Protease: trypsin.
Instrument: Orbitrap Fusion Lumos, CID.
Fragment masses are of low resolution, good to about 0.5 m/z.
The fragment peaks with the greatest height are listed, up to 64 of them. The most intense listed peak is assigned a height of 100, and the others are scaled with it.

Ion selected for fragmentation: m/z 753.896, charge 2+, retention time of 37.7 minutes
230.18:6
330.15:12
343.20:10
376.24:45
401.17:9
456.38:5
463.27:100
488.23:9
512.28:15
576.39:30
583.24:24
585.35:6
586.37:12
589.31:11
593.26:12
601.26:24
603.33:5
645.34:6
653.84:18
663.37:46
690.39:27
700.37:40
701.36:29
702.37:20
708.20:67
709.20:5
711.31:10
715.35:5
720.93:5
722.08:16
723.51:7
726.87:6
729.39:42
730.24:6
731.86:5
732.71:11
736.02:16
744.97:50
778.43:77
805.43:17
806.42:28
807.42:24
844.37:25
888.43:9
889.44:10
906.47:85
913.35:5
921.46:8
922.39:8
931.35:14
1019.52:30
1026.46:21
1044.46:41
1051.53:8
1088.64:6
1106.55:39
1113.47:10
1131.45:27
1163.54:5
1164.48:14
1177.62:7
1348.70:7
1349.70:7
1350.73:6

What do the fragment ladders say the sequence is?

The precursor m/z of 753.896 at charge 2+ translates to a neutral mass of 1505.777 Da.

y ladder (C-terminus first), start = water + proton (19.018):
y1 376.24: +357.22 = K(+229.16)
y2 463.27: +87.03 = S
y3 576.39: +113.12 = L/I
y4 663.37: +86.98 = S
y5 778.43: +115.06 = D
y6 906.47: +128.04 = Q
y7 1019.52: +113.05 = L/I
y8 1106.55: +87.03 = S
y9 1177.62: +71.07 = A
Taking the last y ion from MH+ leaves 329.16 = a gap of unknown composition

The b series is read from the N-terminus and starts from a proton (1.007):
b? 330.15: +329.14 = a gap of unknown composition
b? 401.17: +71.02 = A
b? 488.23: +87.06 = S
b? 601.26: +113.03 = L/I
b? 729.39: +128.13 = Q
b? 844.37: +114.98 = D
b? 931.35: +86.98 = S
b? 1044.46: +113.11 = L/I
b? 1131.45: +86.99 = S
Spacing between the final b ion and MH+ minus water: 357.32 = K(+229.16)

These steps get as far as [gap 329.14]ASLQDSLSK[TMT6plex], leaving the gaps open. L is written for L/I.

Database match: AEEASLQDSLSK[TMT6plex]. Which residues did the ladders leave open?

Gap 329.14 -> AEE (329.122)
Calculated mass 1505.778 Da; observed 1505.777 Da.

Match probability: 99%
Peak annotations: 330.15: b3 | 376.24: y1 | 401.17: b4 | 463.27: y2 | 488.23: b5 | 576.39: y3 | 583.24: b6-H2O | 589.31: y9^2 | 601.26: b6 | 645.34: y4-H2O | 653.84: y10^2 | 663.37: y4 | 711.31: b7-H2O | 729.39: b7 | 730.24: b7 iso1 | 744.97: p-H2O^2 | 778.43: y5 | 844.37: b8 | 888.43: y6-H2O | 889.44: y6-NH3 | 906.47: y6 | 913.35: b9-H2O | 931.35: b9 | 1019.52: y7 | 1026.46: b10-H2O | 1044.46: b10 | 1088.64: y8-H2O | 1106.55: y8 | 1113.47: b11-H2O | 1131.45: b11 | 1177.62: y9